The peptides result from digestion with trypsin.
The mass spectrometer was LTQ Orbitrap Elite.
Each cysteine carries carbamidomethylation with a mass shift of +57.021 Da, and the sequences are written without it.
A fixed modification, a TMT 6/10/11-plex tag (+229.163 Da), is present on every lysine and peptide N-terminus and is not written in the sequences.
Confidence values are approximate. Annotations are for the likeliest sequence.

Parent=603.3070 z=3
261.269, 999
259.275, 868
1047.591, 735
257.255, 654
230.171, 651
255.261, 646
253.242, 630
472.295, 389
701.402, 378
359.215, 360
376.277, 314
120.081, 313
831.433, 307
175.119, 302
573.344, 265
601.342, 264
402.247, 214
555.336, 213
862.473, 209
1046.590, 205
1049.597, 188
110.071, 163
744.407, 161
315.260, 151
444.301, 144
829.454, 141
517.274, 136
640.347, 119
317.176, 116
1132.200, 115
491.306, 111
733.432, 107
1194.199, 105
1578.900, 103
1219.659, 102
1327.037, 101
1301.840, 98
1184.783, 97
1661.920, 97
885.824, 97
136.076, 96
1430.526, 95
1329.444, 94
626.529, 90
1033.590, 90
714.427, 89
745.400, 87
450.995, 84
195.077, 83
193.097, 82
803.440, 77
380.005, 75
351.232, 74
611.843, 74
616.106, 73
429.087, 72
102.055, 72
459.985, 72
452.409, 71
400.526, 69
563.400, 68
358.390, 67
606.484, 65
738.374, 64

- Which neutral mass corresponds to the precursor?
  1806.899 Da, where the mass equals 3 times (m/z − 1.00728).

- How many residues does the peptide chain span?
  Peptide length = 13 residues.

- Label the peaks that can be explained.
  175.119 -> y1 +R; 402.247 -> y3 +NL; 517.274 -> y4 +D; 744.407 -> y6 +NI; 831.433 -> y7 +S; 359.215 -> b1 +E; 472.295 -> b2 +I; 573.344 -> b3 +T; 701.402 -> b4 +Q; 555.336 -> b3-H2O; 444.301 -> a2; 102.055 -> Imm-E; 230.171 -> intact tag

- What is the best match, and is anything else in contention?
  EITQM(ox)ESNIDNLR
Certainty: very strong

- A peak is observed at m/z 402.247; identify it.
  The signal at m/z 402.247 corresponds to y3, namely the last 3 residues (NLR), charge 1+.

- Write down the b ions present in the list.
  b1, b2, b3 and b4.

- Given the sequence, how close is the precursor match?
  By calculation the m/z is 603.3068, which means an error of +0.4 ppm.

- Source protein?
  Tektin (MGAL_10B089700, A0A8B6FPY5), residues 330 to 342.